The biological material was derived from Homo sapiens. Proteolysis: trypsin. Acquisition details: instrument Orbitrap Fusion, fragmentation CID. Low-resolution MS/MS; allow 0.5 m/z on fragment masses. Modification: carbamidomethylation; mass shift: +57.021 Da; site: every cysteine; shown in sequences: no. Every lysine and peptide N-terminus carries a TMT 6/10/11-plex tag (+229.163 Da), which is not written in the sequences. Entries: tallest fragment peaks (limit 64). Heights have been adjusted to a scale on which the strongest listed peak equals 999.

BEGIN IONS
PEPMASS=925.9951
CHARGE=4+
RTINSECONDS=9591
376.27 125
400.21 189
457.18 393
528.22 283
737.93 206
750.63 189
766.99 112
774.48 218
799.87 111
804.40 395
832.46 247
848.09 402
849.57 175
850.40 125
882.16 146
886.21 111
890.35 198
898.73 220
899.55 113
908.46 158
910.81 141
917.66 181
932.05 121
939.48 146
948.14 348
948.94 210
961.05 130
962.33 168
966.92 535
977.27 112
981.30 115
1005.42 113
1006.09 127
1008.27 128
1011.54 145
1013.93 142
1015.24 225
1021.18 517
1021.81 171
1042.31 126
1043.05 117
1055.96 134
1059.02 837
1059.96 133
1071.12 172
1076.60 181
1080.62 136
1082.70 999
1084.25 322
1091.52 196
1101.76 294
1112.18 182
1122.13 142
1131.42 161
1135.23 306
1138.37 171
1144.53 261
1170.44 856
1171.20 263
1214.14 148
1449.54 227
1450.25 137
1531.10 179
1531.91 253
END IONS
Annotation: 400.21: y3; 457.18: y4; 528.22: y5; 737.93: b9^2; 804.40: y7; 848.09: b11^2; 898.73: b12^2; 917.66: y8; 948.14: b13^2; 1084.25: b16^2; 1131.42: y10; 1170.44: b18^2 or y23^2; 1214.14: b19^2; 1449.54: b24^2; 1531.10: b25^2; 1531.91: b10
Best hit: KNEPLASYLGYTVNSATASSGDVLYIAGQPR
Reliability: 0.99
Lower-ranked matches: none in contention
Molecular formula: C159[13C]8H264N40[15N]2O52 | Calculated mass: 3699.9514 Da | Error: -0.0 ppm | Bond coverage: 14 of 30 | Protein: Integrin alpha-1 (ITGA1, P56199) | Location: 428-458 | Organism: Homo sapiens | Observed mass: 3699.951 Da